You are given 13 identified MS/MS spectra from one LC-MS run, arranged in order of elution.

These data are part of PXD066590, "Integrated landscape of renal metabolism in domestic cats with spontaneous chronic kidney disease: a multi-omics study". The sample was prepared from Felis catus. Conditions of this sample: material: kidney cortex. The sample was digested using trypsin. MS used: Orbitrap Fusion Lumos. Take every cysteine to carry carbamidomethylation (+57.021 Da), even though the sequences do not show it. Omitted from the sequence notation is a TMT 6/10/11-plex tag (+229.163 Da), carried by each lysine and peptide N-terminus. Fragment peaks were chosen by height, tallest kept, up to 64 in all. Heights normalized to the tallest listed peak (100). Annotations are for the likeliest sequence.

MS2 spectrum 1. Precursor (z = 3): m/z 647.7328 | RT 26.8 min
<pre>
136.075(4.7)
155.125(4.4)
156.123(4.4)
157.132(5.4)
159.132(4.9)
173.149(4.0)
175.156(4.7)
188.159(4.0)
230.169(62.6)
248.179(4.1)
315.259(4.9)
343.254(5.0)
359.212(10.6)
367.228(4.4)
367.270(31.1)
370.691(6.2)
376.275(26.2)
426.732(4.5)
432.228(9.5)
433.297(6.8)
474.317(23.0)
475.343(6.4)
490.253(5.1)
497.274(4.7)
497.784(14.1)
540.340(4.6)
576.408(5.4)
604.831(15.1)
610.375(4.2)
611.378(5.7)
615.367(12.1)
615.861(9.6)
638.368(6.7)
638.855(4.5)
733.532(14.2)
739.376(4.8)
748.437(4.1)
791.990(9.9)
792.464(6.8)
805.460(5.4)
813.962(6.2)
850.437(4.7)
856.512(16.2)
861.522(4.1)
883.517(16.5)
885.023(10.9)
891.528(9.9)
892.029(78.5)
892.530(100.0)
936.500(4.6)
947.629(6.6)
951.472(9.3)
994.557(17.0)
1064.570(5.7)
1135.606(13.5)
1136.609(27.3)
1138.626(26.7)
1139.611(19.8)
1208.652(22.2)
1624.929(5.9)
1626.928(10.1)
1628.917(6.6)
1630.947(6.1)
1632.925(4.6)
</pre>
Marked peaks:
  136.08 imm. Y
  230.17 cleaved tag
  359.21 b1
  367.27 y2²⁺
  376.28 y1
  474.32 y4²⁺
  497.78 b4²⁺
  604.83 b6²⁺
  733.53 y2
  791.99 y7²⁺
  861.52 b3-H2O
  947.63 y4
  994.56 b4
  1208.65 b6
Assignment: EYKDVDKK
Reliability: 0.98
Other candidates: none found
Modified residues: only the fixed ones; Formula: C77[13C]16H153N15[15N]4O24; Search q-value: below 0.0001; Taxon: Felis catus

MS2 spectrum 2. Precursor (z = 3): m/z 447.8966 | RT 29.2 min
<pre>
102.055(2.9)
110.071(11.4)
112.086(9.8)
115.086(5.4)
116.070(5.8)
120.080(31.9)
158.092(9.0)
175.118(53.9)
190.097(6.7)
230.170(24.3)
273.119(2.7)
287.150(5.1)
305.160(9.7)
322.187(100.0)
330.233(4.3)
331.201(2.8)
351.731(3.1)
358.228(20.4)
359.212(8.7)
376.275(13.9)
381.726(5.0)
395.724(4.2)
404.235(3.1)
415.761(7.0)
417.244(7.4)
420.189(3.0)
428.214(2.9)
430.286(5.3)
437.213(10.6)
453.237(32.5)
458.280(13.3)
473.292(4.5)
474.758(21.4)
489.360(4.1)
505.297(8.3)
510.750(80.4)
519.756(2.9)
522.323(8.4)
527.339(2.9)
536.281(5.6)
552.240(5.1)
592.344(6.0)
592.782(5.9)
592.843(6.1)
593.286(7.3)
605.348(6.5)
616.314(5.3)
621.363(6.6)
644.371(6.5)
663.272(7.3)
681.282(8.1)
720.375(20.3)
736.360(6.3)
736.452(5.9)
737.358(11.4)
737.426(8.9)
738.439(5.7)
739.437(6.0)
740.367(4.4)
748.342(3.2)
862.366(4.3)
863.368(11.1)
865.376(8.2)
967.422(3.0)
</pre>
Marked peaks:
  102.06 imm. E
  112.09 imm. R-NH3
  120.08 imm. F
  158.09 y1-NH3
  175.12 y1
  230.17 cleaved tag
  305.16 y2-NH3
  322.19 y2
  330.23 a1
  331.20 b3²⁺
  358.23 b1
  395.72 b4²⁺
  420.19 y3-NH3
  437.21 y3
  453.24 b5²⁺
  505.30 b2
  510.75 b6²⁺
  552.24 y4
  644.37 b3-NH3
  663.27 y5-H2O
  681.28 y5
  967.42 y7-NH3
Assignment: QFREDDFR
Reliability: 0.99
Other candidates: none found
Modified residues: only the fixed ones; Formula: C56[13C]4H89N16[15N]O18; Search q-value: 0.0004; Taxon: Felis catus

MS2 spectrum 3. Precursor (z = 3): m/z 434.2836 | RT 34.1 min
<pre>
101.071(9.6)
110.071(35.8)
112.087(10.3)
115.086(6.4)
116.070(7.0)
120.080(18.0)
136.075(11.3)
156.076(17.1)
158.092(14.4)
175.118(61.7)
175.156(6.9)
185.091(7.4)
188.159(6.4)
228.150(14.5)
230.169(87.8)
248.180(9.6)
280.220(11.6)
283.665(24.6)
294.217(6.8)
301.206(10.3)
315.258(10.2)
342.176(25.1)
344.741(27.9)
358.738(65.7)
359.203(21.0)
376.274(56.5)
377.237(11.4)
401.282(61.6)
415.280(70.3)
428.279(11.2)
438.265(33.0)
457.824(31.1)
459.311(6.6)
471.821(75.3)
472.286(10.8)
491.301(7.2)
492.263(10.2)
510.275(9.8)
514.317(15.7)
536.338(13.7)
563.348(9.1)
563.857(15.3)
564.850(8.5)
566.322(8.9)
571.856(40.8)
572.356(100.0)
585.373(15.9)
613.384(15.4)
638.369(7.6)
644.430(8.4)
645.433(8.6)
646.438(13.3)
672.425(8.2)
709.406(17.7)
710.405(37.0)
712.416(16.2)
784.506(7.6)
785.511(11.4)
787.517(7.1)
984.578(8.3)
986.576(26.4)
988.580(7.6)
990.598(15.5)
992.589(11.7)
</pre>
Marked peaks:
  112.09 imm. R-NH3
  158.09 y1-NH3
  175.12 y1
  230.17 cleaved tag
  294.22 b1²⁺
  342.18 y3-NH3
  358.74 b2²⁺
  359.20 y3
  415.28 b3²⁺
  428.28 p-H2O³⁺
  471.82 b4²⁺
  472.29 y4
  585.37 y5
Assignment: KELLPSR
Reliability: 0.95
Other candidates: none found
Modified residues: only the fixed ones; Formula: C53[13C]8H107N13[15N]2O15; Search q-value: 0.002; Taxon: Felis catus

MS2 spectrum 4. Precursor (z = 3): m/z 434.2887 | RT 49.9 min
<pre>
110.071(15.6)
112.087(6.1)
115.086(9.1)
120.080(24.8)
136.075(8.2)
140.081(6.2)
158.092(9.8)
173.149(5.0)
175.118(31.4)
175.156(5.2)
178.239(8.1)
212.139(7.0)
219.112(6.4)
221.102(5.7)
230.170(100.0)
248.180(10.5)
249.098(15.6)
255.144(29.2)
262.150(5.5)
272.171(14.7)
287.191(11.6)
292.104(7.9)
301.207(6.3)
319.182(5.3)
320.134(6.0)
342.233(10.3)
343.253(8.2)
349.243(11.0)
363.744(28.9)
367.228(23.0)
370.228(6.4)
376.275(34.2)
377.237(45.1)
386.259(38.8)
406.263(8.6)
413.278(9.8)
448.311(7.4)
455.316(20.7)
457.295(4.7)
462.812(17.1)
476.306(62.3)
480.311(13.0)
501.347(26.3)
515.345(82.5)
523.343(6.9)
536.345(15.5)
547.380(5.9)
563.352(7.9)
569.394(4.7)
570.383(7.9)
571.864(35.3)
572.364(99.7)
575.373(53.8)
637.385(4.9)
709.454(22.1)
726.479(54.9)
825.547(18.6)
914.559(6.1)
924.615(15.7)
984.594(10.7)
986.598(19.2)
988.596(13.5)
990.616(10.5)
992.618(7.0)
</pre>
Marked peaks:
  112.09 imm. R-NH3
  120.08 imm. F
  158.09 y1-NH3
  175.12 y1
  230.17 cleaved tag
  255.14 y2-NH3
  272.17 y2
  349.24 a1
  363.74 y4²⁺
  377.24 b1
  413.28 y5²⁺
  448.31 a2
  455.32 int PK
  462.81 y6²⁺
  476.31 b2
  515.35 b5²⁺
  547.38 a3
  575.37 b3
  709.45 y4-NH3
  726.48 y4
  825.55 y5
  924.62 y6
Assignment: FVVPKPR
Reliability: 0.99
Other candidates: none found
Modified residues: only the fixed ones; Formula: C57[13C]8H107N13[15N]2O12; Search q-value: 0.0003; Taxon: Felis catus

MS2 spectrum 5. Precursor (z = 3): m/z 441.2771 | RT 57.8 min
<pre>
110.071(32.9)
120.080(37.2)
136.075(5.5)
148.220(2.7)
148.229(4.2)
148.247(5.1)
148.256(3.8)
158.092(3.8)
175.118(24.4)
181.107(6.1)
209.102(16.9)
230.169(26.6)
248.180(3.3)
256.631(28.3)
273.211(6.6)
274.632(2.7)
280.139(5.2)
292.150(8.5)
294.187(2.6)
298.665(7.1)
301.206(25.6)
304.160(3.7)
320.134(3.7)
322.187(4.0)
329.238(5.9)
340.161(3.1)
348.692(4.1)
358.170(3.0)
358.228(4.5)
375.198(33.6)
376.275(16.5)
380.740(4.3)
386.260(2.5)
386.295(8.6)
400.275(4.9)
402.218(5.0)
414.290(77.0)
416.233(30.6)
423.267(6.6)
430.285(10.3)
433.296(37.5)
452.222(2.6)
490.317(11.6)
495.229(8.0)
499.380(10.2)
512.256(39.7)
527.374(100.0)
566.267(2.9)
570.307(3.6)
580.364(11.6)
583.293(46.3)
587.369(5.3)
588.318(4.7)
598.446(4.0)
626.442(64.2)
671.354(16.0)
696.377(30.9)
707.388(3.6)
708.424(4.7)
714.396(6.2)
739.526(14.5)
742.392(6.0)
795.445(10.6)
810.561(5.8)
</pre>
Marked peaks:
  110.07 imm. H
  158.09 y1-NH3
  175.12 y1
  181.11 int AH-CO
  209.10 int AH
  230.17 cleaved tag
  256.63 y4²⁺
  273.21 a1
  280.14 int AHA
  292.15 y5²⁺
  301.21 b1
  304.16 y2
  322.19 int LAH
  348.69 y6²⁺
  358.17 y3-NH3
  375.20 y3
  386.30 a2
  414.29 b2
  495.23 y4-NH3
  499.38 a3
  512.26 y4
  527.37 b3
  566.27 y5-NH3
  583.29 y5
  598.45 a4
  626.44 b4
  696.38 y6
  739.53 b5
  795.45 y7
  810.56 b6
Assignment: ALIVLAHAER
Reliability: 0.99
Other candidates: none found
Modified residues: only the fixed ones; Formula: C57[13C]4H105N16[15N]O15; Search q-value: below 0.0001; Taxon: Felis catus

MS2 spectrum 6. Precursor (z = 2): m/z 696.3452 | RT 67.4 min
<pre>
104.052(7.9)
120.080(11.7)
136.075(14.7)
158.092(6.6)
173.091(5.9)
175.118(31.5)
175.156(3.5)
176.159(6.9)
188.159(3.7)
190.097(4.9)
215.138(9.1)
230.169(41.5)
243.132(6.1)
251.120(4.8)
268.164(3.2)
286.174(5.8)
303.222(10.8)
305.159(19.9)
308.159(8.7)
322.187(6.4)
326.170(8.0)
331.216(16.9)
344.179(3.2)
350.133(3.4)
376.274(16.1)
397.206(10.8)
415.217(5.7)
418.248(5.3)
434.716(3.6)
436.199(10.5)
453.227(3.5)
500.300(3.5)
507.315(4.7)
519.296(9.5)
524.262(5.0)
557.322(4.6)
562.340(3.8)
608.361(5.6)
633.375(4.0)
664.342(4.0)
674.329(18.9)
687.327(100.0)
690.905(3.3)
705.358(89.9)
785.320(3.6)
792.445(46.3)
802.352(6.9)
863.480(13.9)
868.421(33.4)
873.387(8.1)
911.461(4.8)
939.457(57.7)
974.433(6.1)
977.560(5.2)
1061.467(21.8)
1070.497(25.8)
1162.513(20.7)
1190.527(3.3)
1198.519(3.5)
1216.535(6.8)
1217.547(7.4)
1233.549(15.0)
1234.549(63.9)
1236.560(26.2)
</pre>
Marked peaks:
  104.05 imm. M
  120.08 imm. F
  136.08 imm. Y
  158.09 y1-NH3
  173.09 int TA
  175.12 y1
  230.17 cleaved tag
  303.22 a1
  305.16 y2-NH3
  322.19 y2
  331.22 b1
  350.13 int ADY
  418.25 b2
  436.20 y3-NH3
  453.23 y3
  519.30 b3
  524.26 y4
  687.33 y5
  705.36 b5
  785.32 y6-NH3
  802.35 y6
  868.42 b6
  873.39 y7
  911.46 a7
  939.46 b7
  974.43 y8
  1061.47 y9
  1070.50 b8
Assignment: TSTADYAMFR
Reliability: 0.99
Other candidates: none found
Modified residues: only the fixed ones; Formula: C58[13C]4H95N14[15N]O19S; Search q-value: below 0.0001; Taxon: Felis catus

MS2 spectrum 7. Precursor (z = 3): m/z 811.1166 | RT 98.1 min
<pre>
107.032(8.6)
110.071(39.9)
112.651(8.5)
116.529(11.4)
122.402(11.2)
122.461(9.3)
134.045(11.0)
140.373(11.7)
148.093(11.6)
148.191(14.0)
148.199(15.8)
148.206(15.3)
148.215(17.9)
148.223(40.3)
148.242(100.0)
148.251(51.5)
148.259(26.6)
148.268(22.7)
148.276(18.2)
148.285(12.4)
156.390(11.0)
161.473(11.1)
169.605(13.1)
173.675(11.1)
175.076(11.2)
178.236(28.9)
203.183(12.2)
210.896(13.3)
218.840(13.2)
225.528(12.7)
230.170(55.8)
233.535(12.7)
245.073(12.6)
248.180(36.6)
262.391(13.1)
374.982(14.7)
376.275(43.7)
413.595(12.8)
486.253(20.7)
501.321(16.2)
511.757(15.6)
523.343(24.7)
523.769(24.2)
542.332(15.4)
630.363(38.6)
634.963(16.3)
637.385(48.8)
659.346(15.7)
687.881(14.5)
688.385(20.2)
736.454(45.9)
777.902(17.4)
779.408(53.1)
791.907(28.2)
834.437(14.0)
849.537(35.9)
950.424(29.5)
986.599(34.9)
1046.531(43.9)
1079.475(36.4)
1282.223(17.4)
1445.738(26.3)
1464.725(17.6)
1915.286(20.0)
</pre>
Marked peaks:
  110.07 imm. H
  230.17 cleaved tag
  376.28 y1
  523.34 y2
  637.39 y3
  688.39 b5
  736.45 y4
  791.91 b15²⁺
  849.54 y5
  986.60 y6
  1046.53 b9
  1445.74 b14
Assignment: GVSSQETAGIGASAHLVNFK
Reliability: 0.90
Other candidates: none found
Modified residues: only the fixed ones; Formula: C101[13C]8H177N27[15N]2O33; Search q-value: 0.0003; Taxon: Felis catus

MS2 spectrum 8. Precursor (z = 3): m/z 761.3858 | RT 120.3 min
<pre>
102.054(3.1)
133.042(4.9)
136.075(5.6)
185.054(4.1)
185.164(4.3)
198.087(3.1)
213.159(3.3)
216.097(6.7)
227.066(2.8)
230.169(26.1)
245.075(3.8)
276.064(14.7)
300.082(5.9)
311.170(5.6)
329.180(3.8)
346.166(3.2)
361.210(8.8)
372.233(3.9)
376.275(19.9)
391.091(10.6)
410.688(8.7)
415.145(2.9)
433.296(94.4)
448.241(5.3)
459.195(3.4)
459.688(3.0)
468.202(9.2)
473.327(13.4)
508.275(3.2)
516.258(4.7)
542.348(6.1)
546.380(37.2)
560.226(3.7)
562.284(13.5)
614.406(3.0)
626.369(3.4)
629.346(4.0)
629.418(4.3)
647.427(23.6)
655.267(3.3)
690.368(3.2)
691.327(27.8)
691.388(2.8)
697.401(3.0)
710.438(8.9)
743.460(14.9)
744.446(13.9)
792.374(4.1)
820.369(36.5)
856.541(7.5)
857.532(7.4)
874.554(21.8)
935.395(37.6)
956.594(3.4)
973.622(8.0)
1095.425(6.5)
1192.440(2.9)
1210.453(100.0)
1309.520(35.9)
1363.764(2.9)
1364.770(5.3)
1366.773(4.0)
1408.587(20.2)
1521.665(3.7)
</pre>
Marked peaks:
  102.05 imm. E
  133.04 imm. C(cam)
  185.16 int VI-CO
  198.09 int NT-H2O
  213.16 int VI
  216.10 int NT
  227.07 int ED-H2O
  230.17 cleaved tag
  245.08 int ED
  276.06 int DC
  311.17 int INT-H2O
  329.18 int INT
  361.21 b1
  372.23 y5-H2O²⁺
  376.28 y1
  391.09 int DCD
  433.30 y2
  448.24 b2
  546.38 y3
  562.28 b3
  629.42 y4-H2O
  647.43 y4
  691.33 b4
  743.46 y5-H2O
  744.45 y5-NH3
  792.37 a5
  820.37 b5
  856.54 y6-H2O
  857.53 y6-NH3
  874.55 y6
  935.40 b6
  956.59 y7-NH3
  973.62 y7
  1095.43 b7
  1192.44 b8-H2O
  1210.45 b8
  1309.52 b9
  1408.59 b10
  1521.67 b11
Assignment: MSNEEDCDVVINTLGK
Reliability: 0.99
Other candidates: none found
Modified residues: only the fixed ones; Formula: C89[13C]8H162N22[15N]2O34S2; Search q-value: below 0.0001; Taxon: Felis catus

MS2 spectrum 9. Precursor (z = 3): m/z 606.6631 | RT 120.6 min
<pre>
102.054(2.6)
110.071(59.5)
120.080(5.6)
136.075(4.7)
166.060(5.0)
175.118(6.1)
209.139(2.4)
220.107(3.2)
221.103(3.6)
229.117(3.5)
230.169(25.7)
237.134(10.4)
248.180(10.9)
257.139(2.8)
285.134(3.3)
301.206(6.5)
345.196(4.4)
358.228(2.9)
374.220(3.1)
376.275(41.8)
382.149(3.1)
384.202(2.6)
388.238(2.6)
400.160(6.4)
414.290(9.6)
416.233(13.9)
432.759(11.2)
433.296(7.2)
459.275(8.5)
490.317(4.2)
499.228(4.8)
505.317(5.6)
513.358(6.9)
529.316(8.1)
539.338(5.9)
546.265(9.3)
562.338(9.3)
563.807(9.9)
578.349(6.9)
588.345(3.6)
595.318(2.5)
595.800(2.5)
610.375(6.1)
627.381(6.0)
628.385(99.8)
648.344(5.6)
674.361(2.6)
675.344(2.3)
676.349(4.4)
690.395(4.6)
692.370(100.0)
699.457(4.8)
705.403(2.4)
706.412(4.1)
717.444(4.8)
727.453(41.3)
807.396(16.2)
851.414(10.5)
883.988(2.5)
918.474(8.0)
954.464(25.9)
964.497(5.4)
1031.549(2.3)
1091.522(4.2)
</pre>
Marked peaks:
  110.07 imm. H
  120.08 imm. F
  175.12 y1
  209.14 int VH-CO
  230.17 cleaved tag
  237.13 int VH
  257.14 int HF-CO
  285.13 int HF
  301.21 b1
  384.20 int VHF
  400.16 int HFD
  414.29 b2
  432.76 b6²⁺
  499.23 int DVHF
  513.36 b3
  546.27 y9²⁺
  563.81 b8²⁺
  595.32 y5
  595.80 y10²⁺
  610.38 b4-H2O
  628.39 b4
  674.36 y6-H2O
  675.34 y6-NH3
  692.37 y6
  699.46 a5
  727.45 b5
  807.40 y7
  954.46 y8
  1091.52 y9
Assignment: AIVDVHFDPATTFR
Reliability: 0.99
Other candidates: none found
Modified residues: only the fixed ones; Formula: C81[13C]4H129N20[15N]O23; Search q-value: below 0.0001; Taxon: Felis catus

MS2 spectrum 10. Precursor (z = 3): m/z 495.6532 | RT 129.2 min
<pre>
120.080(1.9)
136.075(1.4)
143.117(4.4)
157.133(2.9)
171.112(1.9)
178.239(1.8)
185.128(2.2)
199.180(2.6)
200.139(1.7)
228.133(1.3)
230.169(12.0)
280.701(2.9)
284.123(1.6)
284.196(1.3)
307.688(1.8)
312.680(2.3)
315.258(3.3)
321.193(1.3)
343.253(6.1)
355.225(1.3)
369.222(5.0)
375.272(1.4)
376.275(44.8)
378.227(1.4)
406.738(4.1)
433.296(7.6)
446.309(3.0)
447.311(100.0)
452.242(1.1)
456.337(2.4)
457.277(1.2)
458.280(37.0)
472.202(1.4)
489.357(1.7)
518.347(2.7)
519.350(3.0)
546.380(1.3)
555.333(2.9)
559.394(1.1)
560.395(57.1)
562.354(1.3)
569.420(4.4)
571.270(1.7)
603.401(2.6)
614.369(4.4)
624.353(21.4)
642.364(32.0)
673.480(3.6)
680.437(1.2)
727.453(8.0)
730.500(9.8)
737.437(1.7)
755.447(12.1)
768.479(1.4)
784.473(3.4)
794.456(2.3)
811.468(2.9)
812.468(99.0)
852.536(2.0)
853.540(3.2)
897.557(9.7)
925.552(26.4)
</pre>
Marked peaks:
  143.12 int LG-CO
  157.13 int IA-CO
  171.11 int LG
  185.13 int IA
  230.17 cleaved tag
  280.70 y3²⁺
  284.20 int LGI
  315.26 a1
  343.25 b1
  376.28 y1
  447.31 y2
  458.28 b2
  555.33 b3
  560.40 y3
  614.37 a4
  624.35 b4-H2O
  642.36 b4
  673.48 y4
  727.45 a5
  730.50 y5
  737.44 b5-H2O
  755.45 b5
  784.47 a6
  794.46 b6-H2O
  812.47 b6
  897.56 a7
  925.55 b7
Assignment: IDPSLGIIAK
Reliability: 0.99
Other candidates: none found
Modified residues: only the fixed ones; Formula: C63[13C]8H123N13[15N]2O18; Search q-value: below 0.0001

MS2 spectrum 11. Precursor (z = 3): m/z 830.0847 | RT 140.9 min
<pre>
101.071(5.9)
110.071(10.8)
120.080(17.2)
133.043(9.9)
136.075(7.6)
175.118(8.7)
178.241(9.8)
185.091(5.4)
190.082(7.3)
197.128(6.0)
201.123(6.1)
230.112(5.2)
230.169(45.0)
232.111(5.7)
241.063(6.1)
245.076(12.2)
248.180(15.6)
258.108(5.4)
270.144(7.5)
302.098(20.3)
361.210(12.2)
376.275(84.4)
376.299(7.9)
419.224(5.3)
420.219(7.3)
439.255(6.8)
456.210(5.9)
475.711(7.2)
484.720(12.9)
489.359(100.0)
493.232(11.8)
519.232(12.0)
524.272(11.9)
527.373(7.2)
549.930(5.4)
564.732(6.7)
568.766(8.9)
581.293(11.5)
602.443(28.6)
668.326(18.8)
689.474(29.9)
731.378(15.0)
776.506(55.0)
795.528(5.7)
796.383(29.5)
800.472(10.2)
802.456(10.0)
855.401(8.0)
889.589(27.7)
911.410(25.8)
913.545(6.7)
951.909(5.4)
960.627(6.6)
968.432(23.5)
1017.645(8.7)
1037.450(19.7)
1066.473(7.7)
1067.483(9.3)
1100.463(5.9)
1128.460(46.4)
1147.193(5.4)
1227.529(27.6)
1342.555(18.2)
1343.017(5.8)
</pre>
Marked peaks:
  101.07 imm. Q
  133.04 imm. C(cam)
  136.08 imm. Y
  201.12 int LS
  230.17 cleaved tag
  245.08 int DE
  258.11 int EGA
  302.10 int DEG
  361.21 b1
  376.28 y1
  489.36 y2
  524.27 b2
  581.29 b3
  602.44 y3
  668.33 b4
  689.47 y4
  776.51 y5
  796.38 b5
  889.59 y6
  911.41 b6
  960.63 y7
  968.43 b7
  1017.65 y8
  1100.46 a8
  1128.46 b8
  1227.53 b9
  1342.56 b10
Assignment: MYGSQDGCVDEGALSSILK
Reliability: 0.99
Other candidates: none found
Modified residues: only the fixed ones; Formula: C100[13C]8H176N24[15N]2O36S2; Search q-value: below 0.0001; Taxon: Felis catus

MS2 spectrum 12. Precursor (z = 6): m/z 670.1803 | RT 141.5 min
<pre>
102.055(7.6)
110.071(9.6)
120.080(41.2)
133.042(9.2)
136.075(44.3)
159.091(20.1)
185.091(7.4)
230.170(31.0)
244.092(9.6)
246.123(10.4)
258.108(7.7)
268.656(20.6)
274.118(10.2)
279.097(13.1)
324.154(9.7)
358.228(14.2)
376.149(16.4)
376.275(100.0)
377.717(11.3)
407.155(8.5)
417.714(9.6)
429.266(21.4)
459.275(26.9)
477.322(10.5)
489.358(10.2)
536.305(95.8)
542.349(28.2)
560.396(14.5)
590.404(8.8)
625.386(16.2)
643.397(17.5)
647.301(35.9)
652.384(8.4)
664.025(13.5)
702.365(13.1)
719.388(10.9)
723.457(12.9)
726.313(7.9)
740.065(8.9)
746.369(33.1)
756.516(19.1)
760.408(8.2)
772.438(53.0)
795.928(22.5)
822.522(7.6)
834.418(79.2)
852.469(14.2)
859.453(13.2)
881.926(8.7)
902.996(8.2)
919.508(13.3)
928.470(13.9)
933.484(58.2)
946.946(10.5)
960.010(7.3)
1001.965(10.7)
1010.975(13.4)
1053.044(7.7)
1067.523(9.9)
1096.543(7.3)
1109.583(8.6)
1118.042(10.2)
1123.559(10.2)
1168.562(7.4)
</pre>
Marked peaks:
  102.06 imm. E
  110.07 imm. H
  120.08 imm. F
  133.04 imm. C(cam)
  159.09 imm. W
  230.17 cleaved tag
  268.66 y2²⁺
  358.23 b1
  376.28 y1
  429.27 b2
  536.31 y2
  542.35 b3
  625.39 b4-H2O
  643.40 b4
  772.44 b5
  919.51 b6
Assignment: QALTEFNTTIQEIVVTHWHHDHTGGIGDICK
Reliability: 0.90
Other candidates: none found
Modified residues: only the fixed ones; Formula: C172[13C]8H277N47[15N]2O53S; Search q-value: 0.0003; Taxon: Felis catus

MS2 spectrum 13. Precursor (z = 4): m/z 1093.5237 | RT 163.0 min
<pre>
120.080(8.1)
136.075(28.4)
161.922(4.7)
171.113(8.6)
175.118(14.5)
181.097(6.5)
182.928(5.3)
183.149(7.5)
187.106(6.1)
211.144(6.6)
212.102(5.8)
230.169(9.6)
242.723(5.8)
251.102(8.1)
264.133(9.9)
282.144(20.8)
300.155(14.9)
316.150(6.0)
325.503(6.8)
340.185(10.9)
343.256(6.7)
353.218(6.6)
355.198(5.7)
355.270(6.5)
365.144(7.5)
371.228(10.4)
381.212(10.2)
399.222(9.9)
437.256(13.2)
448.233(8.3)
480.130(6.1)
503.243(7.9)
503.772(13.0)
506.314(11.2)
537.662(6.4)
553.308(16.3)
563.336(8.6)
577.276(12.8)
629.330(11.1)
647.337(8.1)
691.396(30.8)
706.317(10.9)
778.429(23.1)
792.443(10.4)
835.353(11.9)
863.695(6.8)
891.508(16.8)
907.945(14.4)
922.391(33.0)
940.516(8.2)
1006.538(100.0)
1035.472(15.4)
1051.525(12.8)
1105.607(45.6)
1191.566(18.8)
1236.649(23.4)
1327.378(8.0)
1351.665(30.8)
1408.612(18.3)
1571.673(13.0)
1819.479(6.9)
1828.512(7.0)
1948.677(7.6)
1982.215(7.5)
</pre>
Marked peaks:
  120.08 imm. F
  136.08 imm. Y
  171.11 int GL
  175.12 y1
  183.15 int PL-CO
  211.14 int PL
  230.17 cleaved tag
  251.10 int YS
  282.14 int PTT-H2O
  300.16 int PTT
  316.15 int SLD
  340.19 int PLE
  343.26 b1
  365.14 int YSN
  399.22 int VPTT
  448.23 y4
  506.31 b2
  563.34 b3
  577.28 y5
  647.34 int PTTVFT
  691.40 b4
  706.32 y6
  778.43 b5
  835.35 y7
  891.51 b6
  922.39 y8
  1006.54 b7
  1035.47 y9
  1105.61 b8
  1191.57 y11
  1236.65 b9
  1351.67 b10
  1408.61 y13
  1571.67 y14
Assignment: LYGQSLDVMDYSNVPTTVFTPLEYGCVGLSEEEAMAR
Reliability: 0.99
Other candidates: none found
Modified residues: only the fixed ones; Formula: C189[13C]4H297N44[15N]O64S3; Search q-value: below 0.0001; Taxon: Felis catus